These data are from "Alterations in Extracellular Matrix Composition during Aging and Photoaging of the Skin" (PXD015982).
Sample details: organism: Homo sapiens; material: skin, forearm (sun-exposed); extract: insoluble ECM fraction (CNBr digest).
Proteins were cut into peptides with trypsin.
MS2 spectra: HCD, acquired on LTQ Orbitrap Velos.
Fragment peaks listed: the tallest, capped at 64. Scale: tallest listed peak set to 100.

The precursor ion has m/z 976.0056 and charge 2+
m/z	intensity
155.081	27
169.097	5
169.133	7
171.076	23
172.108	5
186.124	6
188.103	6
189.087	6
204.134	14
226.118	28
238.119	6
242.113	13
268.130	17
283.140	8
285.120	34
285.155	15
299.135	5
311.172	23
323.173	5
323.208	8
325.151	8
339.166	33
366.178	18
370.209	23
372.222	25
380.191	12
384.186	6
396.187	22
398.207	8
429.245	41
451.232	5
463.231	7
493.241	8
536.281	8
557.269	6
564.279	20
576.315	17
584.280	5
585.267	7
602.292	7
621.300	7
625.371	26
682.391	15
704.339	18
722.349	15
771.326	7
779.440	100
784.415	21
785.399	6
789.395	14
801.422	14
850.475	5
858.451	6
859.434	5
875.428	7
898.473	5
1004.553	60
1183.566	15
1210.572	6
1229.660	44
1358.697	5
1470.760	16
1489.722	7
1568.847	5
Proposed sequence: TGPSGPPGAPGAPGAPGPVGPAGK (prob. 0.90)
Monoisotopic mass: 1949.9959 Da | Matched intensity: 54% | Backbone bonds with an ion: 9 of 23 | Peptide ends: one end was not made by the enzyme | Residues the ladder does not order: T1-A9, P10-A12, P13-G14, P18-V19, P21-A22, G23-K24
Assignments: y2+ +GK (204.134), y4+ +PA (372.222), y5+ +G (429.245), y7+ +PV (625.371), y8+ +G (682.391), y9+ +P (779.440), y10+ +A (850.475), y12+ +PG (1004.553), y15+ +PGA (1229.660), b9+ (722.349), y2-H2O+ (186.124), b3-H2O+ (238.119), b4-H2O+ (325.151), b9-H2O+ (704.339), internal PGA (226.118), internal GPS (242.113), internal GAPG (283.140), internal GPSG (299.135), internal GPVG (311.172), internal PPGA (323.173), internal PSGP (339.166), internal PGAPG (380.191), internal PGAPGA (451.232), internal PSGPPG (493.241)